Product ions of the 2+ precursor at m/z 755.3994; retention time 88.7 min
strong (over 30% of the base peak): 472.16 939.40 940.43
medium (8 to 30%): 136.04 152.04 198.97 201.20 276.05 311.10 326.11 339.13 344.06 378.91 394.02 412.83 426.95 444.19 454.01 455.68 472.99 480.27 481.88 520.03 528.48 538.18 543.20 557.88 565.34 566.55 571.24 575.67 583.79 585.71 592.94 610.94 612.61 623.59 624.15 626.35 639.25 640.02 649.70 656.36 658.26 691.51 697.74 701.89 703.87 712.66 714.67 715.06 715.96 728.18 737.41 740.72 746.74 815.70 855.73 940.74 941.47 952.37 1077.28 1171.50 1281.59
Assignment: EVDAGVPAIVAPDTR - fairly high
Mods: none; Molecular formula: C65H108N18O23; Precursor error: +0.5 ppm; Protein: UDP-N-acetylmuramoyl-tripeptide--D-alanyl-D-alanine ligase (murF, Q0K6M0)
What each peak is:
- y9, 939.40
- b5, 472.16
- y2, 276.05
- y6, 658.26
- y13, 1281.59
- b3-18, 326.11
- a5, 444.19
- b3, 344.06
- a6, 543.20
- y12(2+), 583.79
- b6, 571.24
- b5 M+1, 472.99

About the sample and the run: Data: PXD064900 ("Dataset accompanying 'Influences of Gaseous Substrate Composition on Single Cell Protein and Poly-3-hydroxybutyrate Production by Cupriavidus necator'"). Organism: Cupriavidus necator H16. Sample details: strain: H16 (ATCC 17699); material: cell pellet; medium: defined minimal medium DSM 55 modified. Proteins were subjected to digestion with trypsin. Tandem mass spectra were obtained on Orbitrap Fusion Lumos. Expect fragment mass errors of up to 0.5 m/z.